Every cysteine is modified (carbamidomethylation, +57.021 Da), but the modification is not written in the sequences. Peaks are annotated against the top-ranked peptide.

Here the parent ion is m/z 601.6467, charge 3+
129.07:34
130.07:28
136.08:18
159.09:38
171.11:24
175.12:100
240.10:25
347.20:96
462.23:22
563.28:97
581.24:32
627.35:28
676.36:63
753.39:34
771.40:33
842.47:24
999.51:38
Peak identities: 175.12 y1 +R, 347.20 y3 +AT, 462.23 y4 +D, 563.28 y5 +T, 676.36 y6 +I, 627.35 b5, 771.40 b7 +GS, 999.51 b9 +VE, 753.39 b7-H2O
Assignment: LRLEDGSVEQITDATR
P(correct): 0.99
Bond coverage: 8 of 15 | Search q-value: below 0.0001 | Order not fixed by the main ion series: L1-D5, G6-S7, V8-E9, A14-T15

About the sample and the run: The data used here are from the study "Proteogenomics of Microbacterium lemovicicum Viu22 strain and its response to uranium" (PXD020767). The material is from Microbacterium sp. LEw-1055. The sample: strain: Viu22. For digestion, trypsin was used. MS instrument: Q Exactive HF.